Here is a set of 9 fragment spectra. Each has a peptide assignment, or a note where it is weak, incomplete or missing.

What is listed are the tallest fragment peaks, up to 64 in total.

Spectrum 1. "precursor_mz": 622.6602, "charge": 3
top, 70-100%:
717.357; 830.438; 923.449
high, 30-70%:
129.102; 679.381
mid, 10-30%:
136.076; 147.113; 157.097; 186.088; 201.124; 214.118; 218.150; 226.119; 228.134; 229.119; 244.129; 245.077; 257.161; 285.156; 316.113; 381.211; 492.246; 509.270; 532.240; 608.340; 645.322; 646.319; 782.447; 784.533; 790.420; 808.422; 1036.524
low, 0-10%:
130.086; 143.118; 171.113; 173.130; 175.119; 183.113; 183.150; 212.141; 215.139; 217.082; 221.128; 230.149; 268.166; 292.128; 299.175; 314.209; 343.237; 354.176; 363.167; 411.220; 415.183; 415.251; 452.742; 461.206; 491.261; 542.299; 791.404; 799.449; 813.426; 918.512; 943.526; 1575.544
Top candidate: [+57.0215]-KPEYAALIDEAVQYAK
Confidence: 40%
Next best: KPE[+57.0215]YAALIDEAVQYAK [30%]
Peaks accounted for, taking the likeliest candidate:
129.102: y1-H2O+
130.086: y1-NH3+
136.076: imm Y
143.118: int. AV-CO
147.113: y1+
171.113: int. AV
201.124: y2-NH3+
217.082: int. DE-CO
218.150: y2+
228.134: int. VQ
229.119: int. ID
245.077: int. DE
292.128: int. QY
316.113: int. DEA
363.167: int. QYA
381.211: y3+
415.183: int. DEAV
461.206: int. PEYA
491.261: y4-H2O+
492.246: y4-NH3+
509.270: y4+
532.240: int. PEYAA
608.340: y5+
645.322: int. PEYAAL
646.319: b5+
679.381: y6+
717.357: b6+
790.420: y7-H2O+
791.404: y7-NH3+
808.422: y7+
830.438: b7+
923.449: y8+
943.526: b8+
1036.524: y9+

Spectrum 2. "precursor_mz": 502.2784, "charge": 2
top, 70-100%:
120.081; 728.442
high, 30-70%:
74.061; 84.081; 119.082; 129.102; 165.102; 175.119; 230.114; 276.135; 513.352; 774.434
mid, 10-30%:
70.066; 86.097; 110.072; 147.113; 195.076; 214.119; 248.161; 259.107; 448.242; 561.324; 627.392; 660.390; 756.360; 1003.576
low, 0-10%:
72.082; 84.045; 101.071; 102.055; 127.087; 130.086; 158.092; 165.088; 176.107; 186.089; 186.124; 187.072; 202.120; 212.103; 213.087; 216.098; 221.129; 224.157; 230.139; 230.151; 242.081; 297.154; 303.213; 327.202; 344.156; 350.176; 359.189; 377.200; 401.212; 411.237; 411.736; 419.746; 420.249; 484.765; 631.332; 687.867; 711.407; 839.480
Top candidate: TQNVIAETK
Confidence: 90%
Next best: none close
Precursor mass error: +7.6 ppm
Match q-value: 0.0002
Peaks accounted for:
72.082: imm V
74.061: a1+
84.045: imm E-H2O
84.081: imm K-NH3
86.097: imm L/I
101.071: imm Q
102.055: imm E
129.102: y1-H2O+
130.086: y1-NH3+
147.113: y1+
202.120: a2+
212.103: b2-H2O+
213.087: b2-NH3+
230.114: b2+
230.151: y2-H2O+
248.161: y2+
327.202: int. NVI
344.156: b3+
359.189: y3-H2O+
377.200: y3+
448.242: y4+
561.324: y5+
660.390: y6+
774.434: y7+

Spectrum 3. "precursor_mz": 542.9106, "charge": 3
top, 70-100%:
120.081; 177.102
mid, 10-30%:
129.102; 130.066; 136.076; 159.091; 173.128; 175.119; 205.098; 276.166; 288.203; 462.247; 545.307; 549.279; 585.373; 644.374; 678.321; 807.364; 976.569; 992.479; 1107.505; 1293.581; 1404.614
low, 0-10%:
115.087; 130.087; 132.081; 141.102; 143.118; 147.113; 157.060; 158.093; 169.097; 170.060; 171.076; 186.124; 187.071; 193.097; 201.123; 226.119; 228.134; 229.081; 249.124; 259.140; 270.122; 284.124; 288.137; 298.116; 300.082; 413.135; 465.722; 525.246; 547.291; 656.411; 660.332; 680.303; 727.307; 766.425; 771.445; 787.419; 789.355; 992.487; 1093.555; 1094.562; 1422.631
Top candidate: GFEWDK[+57.0215]EESWTR
Confidence: 70%
Next best: none close
Peaks accounted for:
120.081: imm F
158.093: y1-NH3+
159.091: imm W
175.119: y1+
177.102: a2+
205.098: b2+
259.140: y2-NH3+
270.122: int. WT-H2O
276.166: y2+
288.137: int. WT
462.247: y3+
549.279: y4+
678.321: y5+
789.355: y6-H2O+
807.364: y6+
992.479: y7+
1107.505: y8+
1293.581: y9+
1404.614: y10-H2O+
1422.631: y10+

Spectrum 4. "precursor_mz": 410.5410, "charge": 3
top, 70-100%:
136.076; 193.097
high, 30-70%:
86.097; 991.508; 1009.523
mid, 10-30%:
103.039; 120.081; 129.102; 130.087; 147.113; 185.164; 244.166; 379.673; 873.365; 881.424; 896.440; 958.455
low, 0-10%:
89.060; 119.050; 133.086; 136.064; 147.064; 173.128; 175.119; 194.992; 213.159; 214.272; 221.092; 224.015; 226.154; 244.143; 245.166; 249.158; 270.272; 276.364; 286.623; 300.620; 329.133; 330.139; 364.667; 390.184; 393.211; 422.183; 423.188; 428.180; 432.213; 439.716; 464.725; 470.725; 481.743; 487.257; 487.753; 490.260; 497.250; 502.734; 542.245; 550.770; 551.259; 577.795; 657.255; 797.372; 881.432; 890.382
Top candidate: GYLVESVSIPK and a calcium ion in place of two protons (+37.947 Da), position not fixed by the fragments
Confidence: 90%
Next best: none close
From protein: RRM domain-containing protein (BJF96_g2511, A0A2J8FCL4)
Protein positions: 71-81
Peaks accounted for:
86.097: imm L/I
129.102: y1-H2O+
130.087: y1-NH3+
136.076: imm Y
147.113: y1+
185.164: int. LV-CO
193.097: a2+
213.159: int. LV
221.092: b2+
226.154: y2-H2O+
244.166: y2+
390.184: y7-H2O++
439.716: y8-H2O++
577.795: y10-H2O++
797.372: y7+
873.365: b8+
896.440: y8+
991.508: y9-H2O+
1009.523: y9+

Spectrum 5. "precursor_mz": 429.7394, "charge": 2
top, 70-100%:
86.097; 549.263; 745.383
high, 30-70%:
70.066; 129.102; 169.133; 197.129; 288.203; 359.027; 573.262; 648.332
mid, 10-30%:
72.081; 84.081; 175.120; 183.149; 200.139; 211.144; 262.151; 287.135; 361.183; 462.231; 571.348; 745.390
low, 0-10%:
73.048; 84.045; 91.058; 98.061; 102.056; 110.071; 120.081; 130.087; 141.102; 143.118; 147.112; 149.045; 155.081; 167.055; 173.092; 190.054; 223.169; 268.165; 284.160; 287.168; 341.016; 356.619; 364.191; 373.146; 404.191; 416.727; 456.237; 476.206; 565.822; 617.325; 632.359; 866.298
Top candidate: LPVSAESR
Confidence: 99%
Next best: none close
Precursor mass error: +4.1 ppm
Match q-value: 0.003
Peaks accounted for:
70.066: imm P
72.081: imm V
84.045: imm E-H2O
86.097: imm L/I
102.056: imm E
169.133: int. PV-CO
175.120: y1+
183.149: a2+
197.129: int. PV
211.144: b2+
262.151: y2+
284.160: int. PVS
364.191: y7-H2O++
462.231: y4+
549.263: y5+
648.332: y6+
745.383: y7+

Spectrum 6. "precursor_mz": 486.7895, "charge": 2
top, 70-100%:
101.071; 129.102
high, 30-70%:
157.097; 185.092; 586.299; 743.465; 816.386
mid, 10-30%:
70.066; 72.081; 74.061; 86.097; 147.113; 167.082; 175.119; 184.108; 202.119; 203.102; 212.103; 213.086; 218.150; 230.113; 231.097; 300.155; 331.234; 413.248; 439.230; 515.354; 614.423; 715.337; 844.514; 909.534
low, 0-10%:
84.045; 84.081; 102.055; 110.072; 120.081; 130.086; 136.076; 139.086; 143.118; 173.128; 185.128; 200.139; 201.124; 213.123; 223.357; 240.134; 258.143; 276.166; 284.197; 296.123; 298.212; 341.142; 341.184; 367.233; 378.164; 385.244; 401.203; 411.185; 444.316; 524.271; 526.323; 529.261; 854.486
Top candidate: [+57.0215]-ATEVAIIAK
Confidence: 85%
Next best: none close
Precursor mass error: -0.7 ppm
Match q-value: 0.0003
From protein: 5-methyltetrahydropteroyltriglutamate--homocysteine S-methyltransferase (BJF96_g7492, A0A2J8FR33)
Protein positions: 359-367
Peaks accounted for:
72.081: imm V
74.061: imm T
84.045: imm E-H2O
84.081: imm K-NH3
86.097: imm L/I
101.071: a1+
102.055: imm E
129.102: y1-H2O+
130.086: y1-NH3+
147.113: y1+
200.139: y2-H2O+
201.124: y2-NH3+
202.119: a2+
212.103: b2-H2O+
218.150: y2+
230.113: b2+
284.197: int. VAI
298.212: int. AII
300.155: int. EVA
331.234: y3+
341.142: b3-H2O+
401.203: int. TEVA
444.316: y4+
515.354: y5+
529.261: b5+
614.423: y6+
743.465: y7+
844.514: y8+

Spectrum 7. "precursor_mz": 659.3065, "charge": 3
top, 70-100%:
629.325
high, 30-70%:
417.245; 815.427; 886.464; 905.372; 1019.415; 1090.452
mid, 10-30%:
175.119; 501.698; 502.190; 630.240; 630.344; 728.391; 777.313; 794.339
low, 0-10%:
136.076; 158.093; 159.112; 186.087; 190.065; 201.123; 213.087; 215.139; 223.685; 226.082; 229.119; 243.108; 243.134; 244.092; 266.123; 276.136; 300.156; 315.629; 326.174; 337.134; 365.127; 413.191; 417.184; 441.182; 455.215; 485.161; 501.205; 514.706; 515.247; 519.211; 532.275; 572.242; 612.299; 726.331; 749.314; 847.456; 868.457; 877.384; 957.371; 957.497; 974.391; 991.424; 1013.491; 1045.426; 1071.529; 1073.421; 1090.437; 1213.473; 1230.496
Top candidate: [+57.0215]-C[+57.0215]FHQFQNAASVPDLER
Confidence: 70%
Next best: none close
Peaks accounted for:
158.093: y1-NH3+
175.119: y1+
186.087: int. NA
190.065: a1+
201.123: int. DL-CO
213.087: int. PD
215.139: int. LE-CO
229.119: int. DL
243.108: int. QN
243.134: int. LE
266.123: int. HQ
276.136: int. QF
315.629: b4++
326.174: int. PDL
337.134: a2+
365.127: b2+
413.191: int. FHQ
417.245: y3+
455.215: int. PDLE
501.205: b7-H2O++
501.698: b7-NH3++
502.190: b3+
515.247: y4-NH3+
532.275: y4+
572.242: b9-H2O++
612.299: y5-NH3+
629.325: y5+
630.240: b4+
728.391: y6+
749.314: a5+
777.313: b5+
815.427: y7+
868.457: y8-H2O+
886.464: y8+
905.372: b6+
957.497: y9+
991.424: a7+
1019.415: b7+
1071.529: y10+
1073.421: b8-NH3+
1090.452: b8+
1230.496: b10-H2O+

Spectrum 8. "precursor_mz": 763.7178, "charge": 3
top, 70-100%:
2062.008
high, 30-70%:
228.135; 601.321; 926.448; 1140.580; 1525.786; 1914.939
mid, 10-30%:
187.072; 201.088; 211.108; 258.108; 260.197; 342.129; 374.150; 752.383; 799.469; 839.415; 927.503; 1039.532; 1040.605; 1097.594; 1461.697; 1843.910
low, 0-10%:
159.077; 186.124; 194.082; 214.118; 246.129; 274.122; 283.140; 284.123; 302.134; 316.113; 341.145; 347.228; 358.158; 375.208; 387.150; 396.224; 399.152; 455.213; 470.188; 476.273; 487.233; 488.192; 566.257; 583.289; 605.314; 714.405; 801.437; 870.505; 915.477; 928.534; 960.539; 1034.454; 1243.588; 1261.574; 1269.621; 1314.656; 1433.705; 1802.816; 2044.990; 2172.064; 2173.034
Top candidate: VQFASAEDRDAALNSLPEDLK
Confidence: 99%
Next best: none close
Precursor mass error: +1.4 ppm
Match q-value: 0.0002
From protein: DUF2433 domain-containing protein (BJF96_g2724, A0AA44WQA3)
Protein positions: 541-561
Peaks accounted for:
211.108: b2-NH3+
228.135: b2+
258.108: int. DAA
260.197: y2+
316.113: int. AED
342.129: int. PED
358.158: int. EDL
375.208: b3+
455.213: int. LPED
601.321: y5+
714.405: y6+
801.437: y7+
915.477: y8+
1261.574: b12+
1843.910: y17+
1914.939: b18+
2044.990: y19-NH3+
2062.008: y19+
2172.064: y20-H2O+
2173.034: y20-NH3+

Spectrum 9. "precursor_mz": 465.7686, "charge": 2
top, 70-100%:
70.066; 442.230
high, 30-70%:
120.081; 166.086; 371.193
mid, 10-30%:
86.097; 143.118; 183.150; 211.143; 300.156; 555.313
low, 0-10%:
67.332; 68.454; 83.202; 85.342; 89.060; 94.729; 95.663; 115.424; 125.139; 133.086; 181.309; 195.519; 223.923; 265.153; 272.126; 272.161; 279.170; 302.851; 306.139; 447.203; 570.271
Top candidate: [+57.0215]-IEAALPLF
Confidence: 75%
Next best: none close
Peaks accounted for:
70.066: imm P
86.097: imm L/I
120.081: imm F
143.118: a1+
166.086: y1+
183.150: int. LP-CO
211.143: int. LP
272.126: int. EAA
272.161: a2+
279.170: y2+
300.156: b2+
371.193: b3+
442.230: b4+
555.313: b5+

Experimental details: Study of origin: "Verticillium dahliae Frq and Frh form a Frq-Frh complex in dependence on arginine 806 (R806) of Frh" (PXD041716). The biological material was derived from Verticillium dahliae JR2. The enzyme used for digestion was trypsin. Instrument = Q Exactive HF. Where isotope peaks gave a fragment's charge, it was converted to its singly charged m/z.